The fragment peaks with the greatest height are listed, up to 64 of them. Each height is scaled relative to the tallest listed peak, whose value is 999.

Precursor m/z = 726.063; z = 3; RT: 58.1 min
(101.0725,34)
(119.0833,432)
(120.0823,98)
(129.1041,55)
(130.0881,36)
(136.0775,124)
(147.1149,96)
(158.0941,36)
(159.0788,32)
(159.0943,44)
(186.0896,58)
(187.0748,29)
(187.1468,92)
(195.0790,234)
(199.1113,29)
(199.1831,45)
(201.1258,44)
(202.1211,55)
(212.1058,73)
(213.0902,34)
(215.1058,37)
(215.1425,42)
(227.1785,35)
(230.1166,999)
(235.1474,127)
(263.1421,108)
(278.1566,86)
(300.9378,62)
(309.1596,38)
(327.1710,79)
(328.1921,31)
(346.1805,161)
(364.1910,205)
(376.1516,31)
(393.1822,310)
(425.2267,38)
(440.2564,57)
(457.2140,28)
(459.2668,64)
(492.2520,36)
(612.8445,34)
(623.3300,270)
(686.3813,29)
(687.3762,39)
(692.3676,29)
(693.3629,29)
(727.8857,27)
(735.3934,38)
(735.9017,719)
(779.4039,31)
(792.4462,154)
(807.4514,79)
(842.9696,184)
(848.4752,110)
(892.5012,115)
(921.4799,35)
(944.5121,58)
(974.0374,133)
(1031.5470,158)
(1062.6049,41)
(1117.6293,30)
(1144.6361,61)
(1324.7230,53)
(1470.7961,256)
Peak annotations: 230.1166: b2; 735.9017: y13++; 393.1822: b3; 623.3300: y5; 1470.7961: y13; 364.1910: int(YVT); 842.9696: y15++; 346.1805: int(PTF); 1031.5470: y9; 792.4462: y14++; 974.0374: y17++; 235.1474: int(YV-CO); 136.0775: imm(Y); 892.5012: y16++; 263.1421: int(YV); 120.0823: imm(F); 147.1149: y1; 187.1468: int(TL-CO); 278.1566: y2; 327.1710: int(PTQ); 807.4514: y7; 212.1058: b2-H2O; 459.2668: int(LPTF); 1144.6361: y10; 944.5121: y8; 440.2564: int(LPTQ); 129.1041: y1-H2O; 202.1211: a2; 201.1258: int(VT); 215.1425: int(TL); 687.3762: y12++; 309.1596: int(PTQ-H2O); 425.2267: y3; 130.0881: y1-NH3; 492.2520: b4; 213.0902: b2-NH3; 101.0725: imm(Q); 376.1516: b3-NH3; 199.1113: int(PT)
Candidate sequences: {"TQYVTLPTQISHALPTFMK": "confident"}
PTMs: none | Elemental formula: C100H158N24O28S | Calculated mass: 2175.1398 Da | Cleavages seen: 14 of 18 | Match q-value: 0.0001 | Source protein: ADP-dependent (S)-NAD(P)H-hydrate dehydratase (nnrD, A0A9Q3SX12) | Protein positions: 252-270 | Species: Leuconostoc gasicomitatum

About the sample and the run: Recorded for this sample: material: bacterial cells; medium: meat simulation medium; time: exponential growth phase. The peptides result from digestion with trypsin. The fragmentation method was HCD, and the measurements were made on Q Exactive HF-X.